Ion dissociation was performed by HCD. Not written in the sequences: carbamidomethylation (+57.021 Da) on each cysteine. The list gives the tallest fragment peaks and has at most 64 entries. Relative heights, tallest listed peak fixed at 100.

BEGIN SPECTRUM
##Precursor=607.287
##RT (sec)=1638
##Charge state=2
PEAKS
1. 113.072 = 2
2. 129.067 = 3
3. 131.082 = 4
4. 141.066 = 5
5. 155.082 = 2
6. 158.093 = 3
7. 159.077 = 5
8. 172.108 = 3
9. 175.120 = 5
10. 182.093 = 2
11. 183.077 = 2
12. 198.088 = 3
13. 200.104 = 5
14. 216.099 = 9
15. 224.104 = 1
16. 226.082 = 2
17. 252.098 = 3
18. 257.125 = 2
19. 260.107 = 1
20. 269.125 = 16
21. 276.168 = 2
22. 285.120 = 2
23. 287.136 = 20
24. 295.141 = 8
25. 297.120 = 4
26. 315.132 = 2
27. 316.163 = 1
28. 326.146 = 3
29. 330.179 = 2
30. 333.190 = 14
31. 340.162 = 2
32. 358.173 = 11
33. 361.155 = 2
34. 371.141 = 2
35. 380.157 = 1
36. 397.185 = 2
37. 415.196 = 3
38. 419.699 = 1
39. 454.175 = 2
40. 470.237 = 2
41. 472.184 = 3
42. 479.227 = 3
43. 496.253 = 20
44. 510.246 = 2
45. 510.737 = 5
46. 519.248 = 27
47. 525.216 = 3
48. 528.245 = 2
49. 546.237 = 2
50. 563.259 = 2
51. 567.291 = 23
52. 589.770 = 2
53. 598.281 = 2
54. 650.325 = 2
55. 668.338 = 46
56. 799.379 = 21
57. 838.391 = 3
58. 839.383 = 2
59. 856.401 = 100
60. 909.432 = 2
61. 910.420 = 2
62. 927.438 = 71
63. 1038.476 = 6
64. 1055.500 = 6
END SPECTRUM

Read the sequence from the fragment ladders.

For the precursor at m/z 607.287 in charge state 2+, the neutral mass is 1212.559 Da.

Reading the y ions from the C-terminus, with water plus a proton (19.018) as the start:
y1 175.120: +156.102 = R
y2 276.168: +101.048 = T
y3 333.190: +57.022 = G
y4 496.253: +163.063 = Y
y5 567.291: +71.038 = A
y6 668.338: +101.047 = T
y7 799.379: +131.041 = M
y8 856.401: +57.022 = G
y9 927.438: +71.037 = A
y10 1055.500: +128.062 = Q
How far from the last y ion to MH+? 158.07 = possibly A + S, or G + T

b ions in order from the N-terminus, measured from a proton (1.007):
b2 159.077: +158.070 = possibly A + S, or G + T
b3 287.136: +128.059 = Q
b4 358.173: +71.037 = A
b5 415.196: +57.023 = G
b6 546.237: +131.041 = M

Together the steps give (158.070 Da)QAGMTAYGTR, with each open stretch written as its mass.

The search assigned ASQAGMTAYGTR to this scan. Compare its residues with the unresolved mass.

158.070: AS, 158.069 by calculation
Its calculated mass is 1212.556 Da, and the precursor gives 1212.559.

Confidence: secure, 99%
Fragment annotation: y1 +R = 175.12, y2 +T = 276.17, y3 +G = 333.19, y4 +Y = 496.25, y5 +A = 567.29, y6 +T = 668.34, y7 +M = 799.38, y8 +G = 856.40, y9 +A = 927.44, y10 +Q = 1055.50, b2 +AS = 159.08, b3 +Q = 287.14, b4 +A = 358.17, b5 +G = 415.20, b6 +M = 546.24, y1-NH3 = 158.09, y3-NH3 = 316.16, y4-NH3 = 479.23, y6-H2O = 650.33, y8-H2O = 838.39, y8-NH3 = 839.38, y8-H2O^2 = 419.70, y9-H2O = 909.43, y9-NH3 = 910.42, y10-NH3 = 1038.48, y10-H2O^2 = 519.25, y11-NH3^2 = 563.26, b2-H2O = 141.07, b3-H2O = 269.13, b4-H2O = 340.16, b5-H2O = 397.19, a2 = 131.08, a4 = 330.18, p-H2O^2 = 598.28, int(AG) = 129.07, int(QA-CO) = 172.11, int(SQ-H2O) = 198.09, int(QA) = 200.10, int(SQ) = 216.10, int(QAG) = 257.13, int(AGM) = 260.11, int(AGMT) = 361.16